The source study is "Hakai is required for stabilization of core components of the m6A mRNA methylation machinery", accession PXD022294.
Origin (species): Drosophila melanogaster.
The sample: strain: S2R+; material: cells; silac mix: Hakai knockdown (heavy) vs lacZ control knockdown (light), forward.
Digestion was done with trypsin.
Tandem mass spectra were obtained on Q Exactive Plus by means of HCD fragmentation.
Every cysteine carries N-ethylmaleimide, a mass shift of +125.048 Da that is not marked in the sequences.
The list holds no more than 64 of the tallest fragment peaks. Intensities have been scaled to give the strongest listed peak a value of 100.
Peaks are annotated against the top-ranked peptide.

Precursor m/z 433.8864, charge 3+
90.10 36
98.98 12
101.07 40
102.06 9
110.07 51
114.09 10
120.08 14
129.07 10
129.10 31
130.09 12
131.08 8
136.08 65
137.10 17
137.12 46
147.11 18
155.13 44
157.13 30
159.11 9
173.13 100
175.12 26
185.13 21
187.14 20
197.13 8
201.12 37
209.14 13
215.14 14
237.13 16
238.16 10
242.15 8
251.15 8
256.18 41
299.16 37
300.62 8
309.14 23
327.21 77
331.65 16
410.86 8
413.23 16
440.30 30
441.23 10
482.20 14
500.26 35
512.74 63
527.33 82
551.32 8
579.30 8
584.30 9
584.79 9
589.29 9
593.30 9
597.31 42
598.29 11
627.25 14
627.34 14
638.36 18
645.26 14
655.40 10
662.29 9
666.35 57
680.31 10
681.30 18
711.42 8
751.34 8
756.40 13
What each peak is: 155.13 -> y1 +K(+8), 256.18 -> y2 +T, 327.21 -> y3 +A, 440.30 -> y4 +L, 527.33 -> y5 +S, 482.20 -> b4, 645.26 -> b5 +Y, 137.12 -> y1-18, 238.16 -> y2-18, 638.36 -> y6-17, 584.30 -> y10-18(2+), 584.79 -> y10-17(2+), 627.25 -> b5-18, 101.07 -> Q immonium, 102.06 -> E immonium, 110.07 -> H immonium, 136.08 -> Y immonium
Top candidate: NEHTYQSLATK(+8) [99%]
Error: +2.1 ppm
Explained intensity: 38%
Cleavages seen: 7 of 10
From protein: Integrator complex subunit 14 (IntS14, Q9VPY0)
Species: Drosophila melanogaster
Stretches of unproven order: N1-T4